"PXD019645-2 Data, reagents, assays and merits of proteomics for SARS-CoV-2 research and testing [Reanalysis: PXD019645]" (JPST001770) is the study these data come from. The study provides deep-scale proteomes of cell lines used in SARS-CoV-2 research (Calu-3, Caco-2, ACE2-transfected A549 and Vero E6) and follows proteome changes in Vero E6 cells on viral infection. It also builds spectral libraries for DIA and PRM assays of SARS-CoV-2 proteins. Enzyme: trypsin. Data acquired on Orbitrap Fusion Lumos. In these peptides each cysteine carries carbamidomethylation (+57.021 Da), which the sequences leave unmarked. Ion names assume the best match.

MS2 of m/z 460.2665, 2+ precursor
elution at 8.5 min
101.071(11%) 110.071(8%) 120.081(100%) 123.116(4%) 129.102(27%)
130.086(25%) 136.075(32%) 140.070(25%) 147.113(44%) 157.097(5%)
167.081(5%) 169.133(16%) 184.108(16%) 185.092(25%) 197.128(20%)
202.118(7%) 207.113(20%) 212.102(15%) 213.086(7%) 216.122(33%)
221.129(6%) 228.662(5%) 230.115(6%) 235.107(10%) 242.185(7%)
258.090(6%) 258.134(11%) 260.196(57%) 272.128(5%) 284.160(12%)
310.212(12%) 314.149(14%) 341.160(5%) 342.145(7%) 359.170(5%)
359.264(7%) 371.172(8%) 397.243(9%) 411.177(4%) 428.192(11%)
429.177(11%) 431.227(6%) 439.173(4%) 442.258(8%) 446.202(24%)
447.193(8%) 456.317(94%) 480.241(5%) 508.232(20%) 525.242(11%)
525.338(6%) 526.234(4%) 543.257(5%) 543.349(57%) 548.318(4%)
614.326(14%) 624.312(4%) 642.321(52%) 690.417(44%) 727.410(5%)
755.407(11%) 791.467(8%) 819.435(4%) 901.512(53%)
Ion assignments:
  147.113 y1 +K
  260.196 y2 +L
  359.264 y3 +V
  456.317 y4 +P
  228.662 y4^2+
  543.349 y5 +S
  690.417 y6 +F
  791.467 y7 +T
  230.115 b2 +QT
  129.102 y1-H2O
  130.086 y1-NH3
  242.185 y2-H2O
  525.338 y5-H2O
  212.102 b2-H2O
  213.086 b2-NH3
  359.170 b3-H2O
  446.202 b4-H2O
  543.257 b5-H2O
  642.321 b6-H2O
  755.407 b7-H2O
  101.071 a1
  202.118 a2
  157.097 internal-SP-CO
  167.081 internal-SP-H2O
  169.133 internal-PV-CO
  185.092 internal-SP
  197.128 internal-PV
  207.113 internal-FS-CO
  235.107 internal-FS
  284.160 internal-SPV
  310.212 internal-PVL
  397.243 internal-SPVL
  431.227 internal-FSPV
  120.081 F immonium
What it could be:
1. QTFSPVLK (confidence 99%)
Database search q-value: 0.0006
Residues the ladder does not order: none